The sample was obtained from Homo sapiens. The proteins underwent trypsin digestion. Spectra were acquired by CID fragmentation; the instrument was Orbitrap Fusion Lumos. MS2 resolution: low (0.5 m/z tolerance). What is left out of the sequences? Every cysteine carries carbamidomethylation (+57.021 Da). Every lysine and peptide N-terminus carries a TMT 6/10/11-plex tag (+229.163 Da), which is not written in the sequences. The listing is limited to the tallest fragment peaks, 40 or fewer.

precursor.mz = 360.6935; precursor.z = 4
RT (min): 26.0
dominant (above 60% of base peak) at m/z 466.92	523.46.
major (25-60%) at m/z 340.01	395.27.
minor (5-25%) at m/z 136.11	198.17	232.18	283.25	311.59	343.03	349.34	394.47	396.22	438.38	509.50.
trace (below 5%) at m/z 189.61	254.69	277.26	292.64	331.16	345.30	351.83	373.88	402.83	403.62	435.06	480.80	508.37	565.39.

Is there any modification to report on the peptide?
No, none to report.

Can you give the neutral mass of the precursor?
By the relation M = (m/z − 1.00728) × 4, M is 1438.745 Da.

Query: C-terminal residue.
Arginine, i.e. R.

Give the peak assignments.
232.18: y2 +GR
395.27: y3 +Y
198.17: y3++
508.37: y4 +L
254.69: y4++
565.39: y5 +G
283.25: y5++
438.38: b5++
466.92: b6++ +G
523.46: b7++ +L
136.11: immonium Y
396.22: y3 isotope

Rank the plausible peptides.
HNHWAGLYGR
Est. probability: 0.99
Other possibilities: none in contention

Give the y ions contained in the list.
y2, y3, y4 and y5.

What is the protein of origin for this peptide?
DNA (cytosine-5)-methyltransferase 1 (DNMT1, P26358), residues 1507 to 1516.